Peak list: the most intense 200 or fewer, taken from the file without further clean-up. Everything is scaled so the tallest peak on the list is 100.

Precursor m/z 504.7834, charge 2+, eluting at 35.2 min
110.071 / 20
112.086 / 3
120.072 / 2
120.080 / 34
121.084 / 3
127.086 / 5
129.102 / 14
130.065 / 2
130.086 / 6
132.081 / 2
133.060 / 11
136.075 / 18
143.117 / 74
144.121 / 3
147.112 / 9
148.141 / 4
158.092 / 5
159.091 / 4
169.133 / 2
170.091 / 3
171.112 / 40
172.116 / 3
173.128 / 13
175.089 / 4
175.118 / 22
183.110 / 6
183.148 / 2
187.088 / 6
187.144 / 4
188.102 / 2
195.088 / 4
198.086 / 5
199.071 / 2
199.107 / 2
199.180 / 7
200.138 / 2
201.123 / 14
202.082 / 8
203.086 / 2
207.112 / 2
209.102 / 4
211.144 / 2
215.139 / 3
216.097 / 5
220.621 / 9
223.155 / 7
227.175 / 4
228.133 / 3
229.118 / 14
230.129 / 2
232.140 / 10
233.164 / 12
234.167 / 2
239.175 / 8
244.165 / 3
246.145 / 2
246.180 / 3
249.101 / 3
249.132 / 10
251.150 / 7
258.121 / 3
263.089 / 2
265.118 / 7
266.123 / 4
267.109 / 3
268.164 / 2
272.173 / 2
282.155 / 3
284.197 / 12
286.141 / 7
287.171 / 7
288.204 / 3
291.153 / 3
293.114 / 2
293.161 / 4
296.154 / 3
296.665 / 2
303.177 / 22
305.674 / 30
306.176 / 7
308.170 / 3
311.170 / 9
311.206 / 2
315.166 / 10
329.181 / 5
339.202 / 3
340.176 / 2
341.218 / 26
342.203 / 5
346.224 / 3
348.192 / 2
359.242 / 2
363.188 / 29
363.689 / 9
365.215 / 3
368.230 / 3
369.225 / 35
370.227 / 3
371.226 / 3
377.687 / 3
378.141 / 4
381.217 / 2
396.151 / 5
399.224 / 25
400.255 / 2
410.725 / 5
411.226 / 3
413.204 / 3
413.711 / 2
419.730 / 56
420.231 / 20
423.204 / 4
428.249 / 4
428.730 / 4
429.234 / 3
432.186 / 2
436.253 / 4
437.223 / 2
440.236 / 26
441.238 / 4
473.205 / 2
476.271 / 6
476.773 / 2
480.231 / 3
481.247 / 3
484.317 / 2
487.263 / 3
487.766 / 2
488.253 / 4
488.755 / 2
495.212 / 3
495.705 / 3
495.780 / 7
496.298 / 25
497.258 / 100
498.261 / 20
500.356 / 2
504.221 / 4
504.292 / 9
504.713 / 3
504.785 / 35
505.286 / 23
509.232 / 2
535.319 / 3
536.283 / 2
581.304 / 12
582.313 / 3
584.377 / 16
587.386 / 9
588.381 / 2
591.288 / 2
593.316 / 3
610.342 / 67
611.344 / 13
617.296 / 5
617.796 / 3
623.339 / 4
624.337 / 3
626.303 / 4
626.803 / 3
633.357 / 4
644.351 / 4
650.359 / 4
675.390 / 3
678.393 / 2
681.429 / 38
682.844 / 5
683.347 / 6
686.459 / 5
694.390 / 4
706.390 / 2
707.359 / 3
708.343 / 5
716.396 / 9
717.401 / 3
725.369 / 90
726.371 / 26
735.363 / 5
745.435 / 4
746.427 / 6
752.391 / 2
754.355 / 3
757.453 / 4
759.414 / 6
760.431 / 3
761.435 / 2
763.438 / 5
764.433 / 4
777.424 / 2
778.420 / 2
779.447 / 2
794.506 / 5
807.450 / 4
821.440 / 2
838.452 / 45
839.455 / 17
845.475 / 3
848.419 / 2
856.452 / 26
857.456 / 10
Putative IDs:
  GLLDLGHAGR 0.99
Mods: none
Elemental formula: C43H73N15O13
Calculated monoisotopic mass: 1007.5512 Da
Intensity explained: 56%
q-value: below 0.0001
Protein match: Germinal-center associated nuclear protein (MCM3AP, O60318)
Protein positions: 1295-1304
Protein's organism: Homo sapiens
Precursor neutral mass: 1007.552 Da
Annotation: 110.071 imm(H), 112.086 imm(R-NH3), 143.117 a2, 144.121 a2 isotope, 158.092 y1-NH3, 171.112 b2, 172.116 b2 isotope, 175.118 y1, 195.088 int. GH, 199.180 int. LL-CO, 201.123 int. LD-CO, 209.102 int. HA, 227.175 int. LL, 229.118 int. LD, 232.140 y2, 249.132 y5++, 266.123 int. GHA, 284.197 b3, 286.141 int. DLG, 303.177 y3, 305.674 y6++, 306.176 y6++ isotope, 308.170 int. LGH, 342.203 int. LLD, 363.188 y7++, 363.689 y7++ isotope, 371.226 a4, 399.224 b4, 410.725 y8-H2O++, 411.226 y8-H2O++ isotope, 419.730 y8++, 420.231 y8++ isotope, 440.236 y4, 441.238 y4 isotope, 476.271 y9++, 476.773 y9++ isotope, 480.231 y5-NH3, 495.780 precursor-H2O++, 497.258 y5, 498.261 y5 isotope, 504.785 precursor++, 505.286 precursor++ isotope, 593.316 y6-NH3, 610.342 y6, 611.344 y6 isotope, 678.393 a7, 706.390 b7, 707.359 y7-H2O, 708.343 y7-NH3, 725.369 y7, 726.371 y7 isotope, 759.414 b8-H2O, 777.424 b8, 838.452 y8, 839.455 y8 isotope

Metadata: Taxon: Homo sapiens. Sample conditions: strain: HaCaT; material: keratinocyte cell lysate; medium: DMEM with 10% fetal bovine serum. The peptides come from proteins digested with trypsin. Data were collected with HCD fragmentation on Orbitrap Fusion.